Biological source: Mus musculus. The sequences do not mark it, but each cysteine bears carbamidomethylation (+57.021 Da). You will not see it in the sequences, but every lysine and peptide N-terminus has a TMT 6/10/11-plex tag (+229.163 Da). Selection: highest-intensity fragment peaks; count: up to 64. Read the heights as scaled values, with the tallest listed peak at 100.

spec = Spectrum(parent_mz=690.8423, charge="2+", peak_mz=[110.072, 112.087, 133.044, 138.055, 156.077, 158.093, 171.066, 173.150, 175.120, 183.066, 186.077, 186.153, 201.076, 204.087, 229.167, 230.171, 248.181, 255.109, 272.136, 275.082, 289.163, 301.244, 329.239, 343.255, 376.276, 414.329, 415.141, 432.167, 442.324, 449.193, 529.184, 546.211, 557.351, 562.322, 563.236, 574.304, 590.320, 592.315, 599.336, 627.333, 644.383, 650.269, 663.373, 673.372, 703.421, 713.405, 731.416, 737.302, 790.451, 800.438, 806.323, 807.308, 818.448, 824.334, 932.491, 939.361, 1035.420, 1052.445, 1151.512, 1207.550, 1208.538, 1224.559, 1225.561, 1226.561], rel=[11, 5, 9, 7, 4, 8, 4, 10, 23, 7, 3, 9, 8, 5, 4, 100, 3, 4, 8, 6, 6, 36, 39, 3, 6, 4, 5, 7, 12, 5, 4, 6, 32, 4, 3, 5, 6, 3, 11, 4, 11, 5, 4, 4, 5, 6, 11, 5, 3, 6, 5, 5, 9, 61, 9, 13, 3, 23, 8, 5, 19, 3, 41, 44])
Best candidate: VIN[+0.9840]SSSNCNR (0.99)
Modifications: deamidation on N3 | Molecular formula: C51[13C]4H94N17[15N]O21S | Calculated monoisotopic mass: 1379.6666 Da | Cleavages seen: 9 of 9 | Protein match: ER degradation-enhancing alpha-mannosidase-like protein 1 (Edem1, Q925U4) | Organism: Mus musculus | Stretches of unproven order: none
Labelled peaks:
- tag ion, 230.171
- y7, 824.334
- b1, 329.239
- a1, 301.244
- b3, 557.351
- y9, 1052.445
- y1, 175.120
- y8, 939.361
- b2, 442.324
- b5, 731.416
- b4, 644.383
- b7, 932.491
- C(cam) immonium, 133.044
- b6, 818.448
- y1-17, 158.093
- y2-17, 272.136
- y3-17, 432.167
- y2, 289.163
- y4-17, 546.211
- NC internal, 275.082
- b6-18, 800.438
- b5-18, 713.405
- y7-17, 807.308
- a5, 703.421
- y3, 449.193
- R-17 immonium, 112.087
- y5, 650.269
- y6, 737.302
- y7-18, 806.323
- a2, 414.329
- y9-17, 1035.420
- a6, 790.451
- y4, 563.236